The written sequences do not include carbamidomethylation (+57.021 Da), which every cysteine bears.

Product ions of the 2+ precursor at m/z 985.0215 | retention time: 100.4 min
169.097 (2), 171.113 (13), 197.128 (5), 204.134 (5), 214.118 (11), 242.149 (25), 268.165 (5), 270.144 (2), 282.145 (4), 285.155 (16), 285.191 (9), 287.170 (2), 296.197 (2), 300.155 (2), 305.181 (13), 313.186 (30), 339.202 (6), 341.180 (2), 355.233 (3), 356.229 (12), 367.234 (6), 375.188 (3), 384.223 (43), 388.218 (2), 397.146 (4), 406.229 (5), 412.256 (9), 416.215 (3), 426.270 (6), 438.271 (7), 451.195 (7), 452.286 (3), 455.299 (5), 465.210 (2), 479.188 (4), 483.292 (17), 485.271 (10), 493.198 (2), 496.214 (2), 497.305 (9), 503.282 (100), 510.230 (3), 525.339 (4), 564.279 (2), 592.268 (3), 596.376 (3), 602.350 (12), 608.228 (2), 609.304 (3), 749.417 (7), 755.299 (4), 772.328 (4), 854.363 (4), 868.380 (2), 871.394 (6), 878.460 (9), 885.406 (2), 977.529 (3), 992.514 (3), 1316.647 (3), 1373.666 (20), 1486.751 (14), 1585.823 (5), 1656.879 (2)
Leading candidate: AVAAAVLGD(-18.01)GNAVEFVPTTGK
Certainty: very likely, 85%
Modifications: dehydration on D9; Chemical formula: C88H141N23O28; Precursor error: -1.6 ppm; Cleavages seen: 15 of 20; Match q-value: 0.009; Source protein: Glutamate/glutamine/aspartate/asparagine ABC transporter, periplasmic substrate-binding protein (SPO0519, Q5LW24); Organism: Ruegeria pomeroyi
Explained peaks: y2+ (204.134); y3+ (305.181); y4+ (406.229); y5+ (503.282); y6+ (602.350); y7+ (749.417); y8+ (878.460); y9+ (977.529); y13+ (1316.647); y14+ (1373.666); y15+ (1486.751); y16+ (1585.823); b2+ (171.113); b3+ (242.149); b4+ (313.186); b5+ (384.223); b6+ (483.292); b7+ (596.376); b12+ (992.514); y3-H2O+ (287.170); y4-H2O+ (388.218); y5-H2O+ (485.271); a4+ (285.191); a5+ (356.229); a6+ (455.299); int. VP (197.128); int. AAA (214.118); int. AVE-H2O (282.145); int. NAV (285.155); int. AVE (300.155); int. AAVL (355.233)

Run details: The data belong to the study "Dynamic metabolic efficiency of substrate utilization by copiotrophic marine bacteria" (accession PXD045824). Species listed for the study: Alteromonas macleodii and Ruegeria pomeroyi DSS-3. Recorded for this sample: strain: DSS-3; material: cells; medium: acetate. Proteolytic enzyme: trypsin. The spectra were recorded on Orbitrap Fusion.